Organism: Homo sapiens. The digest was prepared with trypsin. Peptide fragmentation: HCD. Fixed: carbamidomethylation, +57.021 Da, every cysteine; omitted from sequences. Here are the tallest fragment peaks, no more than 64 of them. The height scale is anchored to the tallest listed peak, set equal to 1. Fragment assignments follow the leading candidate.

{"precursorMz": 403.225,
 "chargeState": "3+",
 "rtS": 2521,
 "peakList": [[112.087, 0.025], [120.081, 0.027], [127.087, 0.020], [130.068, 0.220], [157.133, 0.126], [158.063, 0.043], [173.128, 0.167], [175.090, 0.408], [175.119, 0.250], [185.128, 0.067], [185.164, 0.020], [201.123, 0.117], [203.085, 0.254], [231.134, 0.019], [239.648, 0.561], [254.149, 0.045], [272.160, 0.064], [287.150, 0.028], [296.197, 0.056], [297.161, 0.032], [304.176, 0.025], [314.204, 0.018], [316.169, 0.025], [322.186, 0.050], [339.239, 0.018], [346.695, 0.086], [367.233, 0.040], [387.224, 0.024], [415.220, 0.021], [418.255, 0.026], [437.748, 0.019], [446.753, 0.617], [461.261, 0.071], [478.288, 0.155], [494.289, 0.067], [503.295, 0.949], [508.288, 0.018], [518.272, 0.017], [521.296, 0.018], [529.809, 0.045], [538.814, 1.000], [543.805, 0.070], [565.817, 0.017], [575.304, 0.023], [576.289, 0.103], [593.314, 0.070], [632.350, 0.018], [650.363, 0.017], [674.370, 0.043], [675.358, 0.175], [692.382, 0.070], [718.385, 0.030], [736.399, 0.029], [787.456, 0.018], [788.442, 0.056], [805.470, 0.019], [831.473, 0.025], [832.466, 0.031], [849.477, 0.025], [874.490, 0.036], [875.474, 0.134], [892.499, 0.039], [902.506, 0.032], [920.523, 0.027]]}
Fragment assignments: 175.12 -> y1 +R, 478.29 -> y3 +FR, 239.65 -> y3++, 593.31 -> y4 +D, 297.16 -> y4++, 692.38 -> y5 +V, 346.70 -> y5++, 805.47 -> y6 +I, 892.50 -> y7 +S, 446.75 -> y7++, 503.30 -> y8++ +L, 538.81 -> y9++ +A, 203.09 -> b2 +MA, 316.17 -> b3 +L, 461.26 -> y3-NH3, 231.13 -> y3-NH3++, 575.30 -> y4-H2O, 576.29 -> y4-NH3, 674.37 -> y5-H2O, 675.36 -> y5-NH3, 787.46 -> y6-H2O, 788.44 -> y6-NH3, 874.49 -> y7-H2O, 875.47 -> y7-NH3, 437.75 -> y7-H2O++, 494.29 -> y8-H2O++, 529.81 -> y9-H2O++, 175.09 -> a2, 157.13 -> int(AL-CO), 173.13 -> int(LS-CO), 185.13 -> int(AL), 201.12 -> int(LS), 254.15 -> int(ALS-H2O), 272.16 -> int(ALS), 304.18 -> int(FR), 415.22 -> int(SIVD), 518.27 -> int(VDFR), 112.09 -> imm(R-NH3), 120.08 -> imm(F)
Peptide matches:
1) MALSIVDFRR | 0.99
Chemical formula: C53H90N16O14S; Calculated monoisotopic mass: 1206.6543 Da; Backbone bonds with an ion: 8 of 9; Protein: Endonuclease/exonuclease/phosphatase family domain-containing protein 1 (EEPD1, Q7L9B9); Organism: Homo sapiens; Order taken from the database: F8-R9